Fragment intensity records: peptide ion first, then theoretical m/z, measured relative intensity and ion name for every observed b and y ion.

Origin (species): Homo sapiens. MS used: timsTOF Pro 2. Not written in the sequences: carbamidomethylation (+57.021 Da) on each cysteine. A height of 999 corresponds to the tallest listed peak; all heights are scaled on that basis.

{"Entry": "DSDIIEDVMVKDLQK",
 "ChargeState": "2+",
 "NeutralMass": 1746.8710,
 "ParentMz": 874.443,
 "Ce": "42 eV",
 "masses": [275.171, 318.093, 388.255, 431.177, 503.282, 544.261, 631.377, 673.304, 730.446, 788.331, 861.486, 887.399, 960.555, 1018.440, 1075.582, 1204.624, 1245.603, 1317.708, 1545.819],
 "heights": [118, 696, 127, 725, 539, 206, 999, 245, 431, 98, 450, 411, 343, 245, 421, 245, 108, 401, 264],
 "ion": ["y2", "b3", "y3", "b4", "y4", "b5", "y5", "b6", "y6", "b7", "y7", "b8", "y8", "b9", "y9", "y10", "b11", "y11", "y13"]}

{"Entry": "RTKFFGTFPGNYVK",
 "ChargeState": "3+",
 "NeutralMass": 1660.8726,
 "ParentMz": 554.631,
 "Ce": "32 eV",
 "masses": [258.156, 339.184, 386.251, 419.732, 463.243, 523.287, 533.319, 570.303, 580.309, 627.325, 677.362, 680.388, 737.409, 753.393, 824.430, 838.457, 925.478, 982.499, 985.525, 1129.568],
 "heights": [386, 704, 212, 409, 280, 356, 212, 545, 280, 227, 999, 98, 462, 76, 522, 182, 356, 318, 288, 76],
 "ion": ["b2", "y6(2+)", "b3", "b7(2+)", "y8(2+)", "y4", "b4", "b10(2+)", "y5", "b11(2+)", "y6", "b5", "b6", "y13(2+)", "y7", "b7", "y8", "y9", "b8", "y10"]}

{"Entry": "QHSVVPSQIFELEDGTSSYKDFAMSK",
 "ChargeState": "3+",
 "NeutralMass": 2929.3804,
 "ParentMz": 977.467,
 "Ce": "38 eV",
 "masses": [488.764, 551.294, 582.274, 583.291, 661.308, 698.318, 971.463, 1034.483, 1076.508, 1163.540, 1190.554, 1240.089, 1333.139],
 "heights": [898, 169, 999, 898, 593, 711, 847, 796, 372, 203, 813, 390, 169],
 "ion": ["b9(2+)", "b5", "y10(2+)", "y5", "y12(2+)", "y6", "b18(2+)", "y18(2+)", "y9", "y10", "y21(2+)", "y22(2+)", "y24(2+)"]}

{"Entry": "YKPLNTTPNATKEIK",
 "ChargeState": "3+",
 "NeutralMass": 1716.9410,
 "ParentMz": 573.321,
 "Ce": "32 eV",
 "masses": [260.197, 292.166, 389.239, 450.761, 501.285, 517.334, 608.830, 618.382, 689.419, 713.899, 717.393, 786.425, 803.462, 900.515, 1216.653],
 "heights": [446, 425, 106, 999, 234, 478, 531, 606, 276, 755, 244, 213, 106, 478, 138],
 "ion": ["y2", "b2", "y3", "y8(2+)", "y9(2+)", "y4", "y11(2+)", "y5", "y6", "y13(2+)", "b6", "b14(2+)", "y7", "y8", "y11"]}

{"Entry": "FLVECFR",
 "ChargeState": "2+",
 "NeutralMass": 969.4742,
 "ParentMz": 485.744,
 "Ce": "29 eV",
 "masses": [261.160, 322.187, 482.218, 611.261, 710.329, 823.413],
 "heights": [637, 268, 205, 189, 999, 205],
 "ion": ["b2", "y2", "y3", "y4", "y5", "y6"]}

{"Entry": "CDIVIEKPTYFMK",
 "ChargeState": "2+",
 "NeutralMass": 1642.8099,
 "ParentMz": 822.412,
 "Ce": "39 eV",
 "masses": [276.065, 389.149, 488.217, 588.285, 730.344, 786.385, 1043.523, 1156.607, 1255.676],
 "heights": [680, 935, 999, 213, 213, 234, 489, 553, 701],
 "ion": ["b2", "b3", "b4", "y4", "b6", "y6", "y8", "y9", "y10"]}

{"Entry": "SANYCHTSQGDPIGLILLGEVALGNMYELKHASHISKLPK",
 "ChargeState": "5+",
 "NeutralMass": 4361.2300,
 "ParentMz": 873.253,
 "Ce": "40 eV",
 "masses": [244.166, 273.119, 357.250, 490.798, 525.209, 553.720, 559.327, 572.377, 596.213, 611.233, 659.759, 679.917, 685.461, 733.272, 744.438, 744.812, 801.354, 825.970, 857.896, 909.552, 970.980, 977.022, 999.491, 1033.564, 1049.411, 1069.083, 1117.648, 1118.617, 1183.138, 1211.649, 1221.459, 1245.743, 1268.191, 1466.328, 1487.869],
 "heights": [236, 451, 601, 301, 129, 236, 623, 408, 365, 999, 677, 301, 344, 258, 408, 398, 516, 559, 440, 129, 741, 161, 129, 107, 236, 473, 118, 333, 107, 537, 494, 226, 236, 107, 236],
 "ion": ["y2", "b3", "y3", "y9(2+)", "b9(2+)", "b10(2+)", "y10(2+)", "y5", "b5", "b11(2+)", "b12(2+)", "y12(2+)", "y6", "b6", "y13(2+)", "b14(2+)", "b15(2+)", "y14(2+)", "b16(2+)", "y8", "b18(2+)", "y17(2+)", "b19(2+)", "y18(2+)", "b9", "y19(2+)", "y10", "y20(2+)", "y21(2+)", "y22(2+)", "b11", "y11", "y23(2+)", "y27(2+)", "y13"]}

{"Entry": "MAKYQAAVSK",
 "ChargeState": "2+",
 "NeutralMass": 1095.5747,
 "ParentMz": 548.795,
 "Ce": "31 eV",
 "masses": [333.213, 475.287, 603.346, 622.302, 766.409, 863.444, 894.504, 950.476, 965.541],
 "heights": [537, 999, 647, 888, 851, 555, 426, 222, 796],
 "ion": ["y3", "y5", "y6", "b5", "y7", "b8", "y8", "b9", "y9"]}

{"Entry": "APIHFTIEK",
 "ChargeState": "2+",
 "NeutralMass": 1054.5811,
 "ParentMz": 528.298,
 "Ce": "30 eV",
 "masses": [276.155, 389.239, 419.240, 490.287, 566.309, 637.356, 667.356, 774.414, 780.440, 887.499, 909.483, 984.551],
 "heights": [603, 99, 405, 270, 180, 657, 468, 999, 414, 783, 360, 225],
 "ion": ["y2", "y3", "b4", "y4", "b5", "y5", "b6", "y6", "b7", "y7", "b8", "y8"]}

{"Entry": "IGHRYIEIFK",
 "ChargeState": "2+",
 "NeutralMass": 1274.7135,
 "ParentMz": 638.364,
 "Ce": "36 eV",
 "masses": [294.181, 308.172, 407.265, 464.273, 536.308, 627.336, 740.420, 812.455, 869.463, 968.556, 982.547, 1105.615, 1129.615, 1162.637],
 "heights": [373, 420, 293, 87, 396, 365, 174, 182, 999, 95, 833, 79, 222, 182],
 "ion": ["y2", "b3", "y3", "b4", "y4", "b5", "b6", "y6", "b7", "y7", "b8", "y8", "b9", "y9"]}

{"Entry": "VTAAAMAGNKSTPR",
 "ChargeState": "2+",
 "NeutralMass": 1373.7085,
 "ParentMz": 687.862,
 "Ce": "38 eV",
 "masses": [272.172, 343.198, 414.235, 545.275, 588.346, 759.411, 830.448, 961.488, 1032.526, 1103.551, 1103.563, 1174.600, 1275.647],
 "heights": [540, 149, 297, 472, 149, 567, 513, 999, 594, 567, 162, 135, 702],
 "ion": ["y2", "b4", "b5", "b6", "y5", "y7", "y8", "y9", "y10", "b12", "y11", "y12", "y13"]}

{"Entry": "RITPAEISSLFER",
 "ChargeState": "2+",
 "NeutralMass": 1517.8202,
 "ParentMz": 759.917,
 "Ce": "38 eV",
 "masses": [651.346, 668.373, 781.457, 955.521, 1068.605, 1148.595, 1249.642, 1344.716],
 "heights": [906, 697, 999, 232, 859, 232, 256, 534],
 "ion": ["y5", "b6", "b7", "b9", "b10", "y10", "y11", "b12"]}

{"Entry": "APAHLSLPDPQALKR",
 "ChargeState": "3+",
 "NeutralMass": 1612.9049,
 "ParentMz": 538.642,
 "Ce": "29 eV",
 "masses": [303.214, 356.727, 377.193, 416.298, 462.767, 487.335, 490.277, 519.309, 577.309, 615.394, 619.367, 656.356, 690.393, 712.446, 902.473, 924.526, 1037.610, 1237.726],
 "heights": [154, 320, 269, 166, 999, 768, 346, 666, 525, 359, 602, 500, 282, 871, 563, 423, 141, 141],
 "ion": ["y2", "y6(2+)", "b4", "y3", "y8(2+)", "y4", "b5", "y9(2+)", "b6", "y5", "y11(2+)", "b13(2+)", "b7", "y6", "b9", "y8", "y9", "y11"]}

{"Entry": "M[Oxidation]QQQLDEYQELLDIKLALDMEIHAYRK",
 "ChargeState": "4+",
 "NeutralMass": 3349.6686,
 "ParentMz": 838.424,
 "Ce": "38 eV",
 "masses": [276.101, 337.690, 394.232, 404.160, 466.277, 524.274, 532.218, 537.314, 581.787, 638.329, 645.302, 673.848, 674.373, 730.390, 760.329, 787.457, 794.437, 850.979, 889.372, 908.493, 916.500, 965.035, 1021.577, 1047.540, 1052.435, 1086.098, 1150.128, 1162.567, 1231.659, 1275.651, 1296.181, 1309.536, 1346.688, 1353.694, 1422.621, 1459.773, 1535.705, 1587.868],
 "heights": [500, 744, 265, 693, 204, 999, 826, 224, 235, 163, 275, 235, 459, 224, 632, 285, 245, 296, 438, 214, 112, 560, 102, 387, 112, 387, 408, 102, 296, 214, 112, 102, 102, 500, 428, 316, 112, 133],
 "ion": ["b2", "y5(2+)", "y6(2+)", "b3", "y3", "y8(2+)", "b4", "y4", "y9(2+)", "y10(2+)", "b5", "y11(2+)", "y5", "y12(2+)", "b6", "y6", "y13(2+)", "y14(2+)", "b7", "y15(2+)", "y7", "y16(2+)", "y17(2+)", "y8", "b8", "y18(2+)", "y19(2+)", "y9", "y20(2+)", "y10", "y21(2+)", "b10", "y11", "y22(2+)", "b11", "y12", "b12", "y13"]}